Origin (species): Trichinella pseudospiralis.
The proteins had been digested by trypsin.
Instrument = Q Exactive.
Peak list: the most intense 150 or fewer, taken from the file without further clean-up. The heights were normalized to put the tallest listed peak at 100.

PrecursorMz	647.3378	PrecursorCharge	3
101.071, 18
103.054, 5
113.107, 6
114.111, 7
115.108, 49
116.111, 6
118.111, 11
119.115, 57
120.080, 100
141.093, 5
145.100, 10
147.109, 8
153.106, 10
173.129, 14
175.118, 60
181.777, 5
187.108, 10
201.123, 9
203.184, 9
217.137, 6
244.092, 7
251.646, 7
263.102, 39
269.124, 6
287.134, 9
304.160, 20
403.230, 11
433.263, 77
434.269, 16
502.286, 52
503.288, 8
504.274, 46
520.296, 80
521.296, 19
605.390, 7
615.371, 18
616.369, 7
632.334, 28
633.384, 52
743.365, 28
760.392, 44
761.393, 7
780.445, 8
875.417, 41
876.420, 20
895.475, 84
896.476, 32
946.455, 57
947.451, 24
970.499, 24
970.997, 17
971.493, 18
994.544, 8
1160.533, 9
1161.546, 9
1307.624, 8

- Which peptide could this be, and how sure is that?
  1. [iTRAQ8plex]-QSIFDVADQQTVER, almost certain

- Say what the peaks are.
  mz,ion
895.475,b5
520.296,b2
433.263,b1
175.118,y1
119.115,reporter
946.455,y8
502.286,b2-H2O
633.384,b3
115.108,reporter
504.274,y4
760.392,y6
875.417,y7
263.102,int. FD
896.476,b5 isotope
743.365,y6-NH3
632.334,y5
947.451,y8 isotope
970.499,parent^2
304.160,y2
876.420,y7 isotope
521.296,b2 isotope
615.371,b3-H2O
971.493,parent^2 2nd isotope
101.071,imm Q
970.997,parent^2 isotope
434.269,b1 isotope
173.129,int. SI-CO
118.111,reporter
403.230,y3
1160.533,y10
1161.546,y10 isotope
201.123,int. SI
287.134,y2-NH3
1307.624,y11
780.445,b4
503.288,b2-H2O isotope
994.544,b6
616.369,b3-H2O isotope
114.111,reporter
761.393,y6 isotope
605.390,a3
244.092,int. DQ
113.107,reporter
116.111,reporter

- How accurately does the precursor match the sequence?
  Using the theoretical m/z of 647.3391, one obtains an error of -2.0 ppm.

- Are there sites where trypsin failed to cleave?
  Missed cleavages: none.